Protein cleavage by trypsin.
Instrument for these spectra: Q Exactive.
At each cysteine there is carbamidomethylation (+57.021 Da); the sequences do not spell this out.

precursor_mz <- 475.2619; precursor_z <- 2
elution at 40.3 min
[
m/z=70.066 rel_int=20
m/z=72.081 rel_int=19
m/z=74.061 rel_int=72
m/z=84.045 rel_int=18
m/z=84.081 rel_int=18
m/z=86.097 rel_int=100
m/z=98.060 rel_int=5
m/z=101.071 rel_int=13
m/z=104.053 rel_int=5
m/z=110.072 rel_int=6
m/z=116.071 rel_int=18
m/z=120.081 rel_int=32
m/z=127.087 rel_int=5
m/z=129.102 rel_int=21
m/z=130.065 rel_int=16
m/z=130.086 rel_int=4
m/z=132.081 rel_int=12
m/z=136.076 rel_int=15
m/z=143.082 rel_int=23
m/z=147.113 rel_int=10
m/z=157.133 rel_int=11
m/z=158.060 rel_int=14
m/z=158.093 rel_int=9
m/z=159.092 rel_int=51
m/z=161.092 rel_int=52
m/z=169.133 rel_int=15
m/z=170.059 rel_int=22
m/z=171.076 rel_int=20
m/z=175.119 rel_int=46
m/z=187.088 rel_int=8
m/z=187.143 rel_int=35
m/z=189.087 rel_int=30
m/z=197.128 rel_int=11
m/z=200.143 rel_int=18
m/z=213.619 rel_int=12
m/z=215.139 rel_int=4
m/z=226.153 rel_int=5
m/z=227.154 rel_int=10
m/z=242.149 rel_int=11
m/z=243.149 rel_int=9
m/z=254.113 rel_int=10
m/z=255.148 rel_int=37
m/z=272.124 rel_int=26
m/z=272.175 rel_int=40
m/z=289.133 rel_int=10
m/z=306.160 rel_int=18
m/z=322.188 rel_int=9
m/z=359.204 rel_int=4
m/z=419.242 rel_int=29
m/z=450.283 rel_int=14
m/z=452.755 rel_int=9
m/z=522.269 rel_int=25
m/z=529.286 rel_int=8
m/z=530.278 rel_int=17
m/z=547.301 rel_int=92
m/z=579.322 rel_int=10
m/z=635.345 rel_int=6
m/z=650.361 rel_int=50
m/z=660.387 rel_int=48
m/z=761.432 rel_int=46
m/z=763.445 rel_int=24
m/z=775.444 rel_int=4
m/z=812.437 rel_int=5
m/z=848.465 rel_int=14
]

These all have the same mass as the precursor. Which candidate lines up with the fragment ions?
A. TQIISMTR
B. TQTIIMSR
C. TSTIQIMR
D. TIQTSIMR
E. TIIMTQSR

Final answer: C, TSTIQIMR. Matched b and y ion counts: 2 for A, 2 for B, 8 for C, 5 for D and 3 for E.

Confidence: 99%
Peak annotations: [(175.119, "y1"), (306.160, "y2"), (419.242, "y3"), (547.301, "y4"), (660.387, "y5"), (761.432, "y6"), (848.465, "y7"), (189.087, "b2"), (158.093, "y1-NH3"), (289.133, "y2-NH3"), (530.278, "y4-NH3"), (171.076, "b2-H2O"), (272.124, "b3-H2O"), (74.061, "a1"), (161.092, "a2"), (187.143, "internal TI-CO"), (197.128, "internal TI-H2O"), (215.139, "internal TI"), (242.149, "internal IQ"), (84.045, "imm Q-NH3"), (86.097, "imm L/I"), (101.071, "imm Q"), (104.053, "imm M")]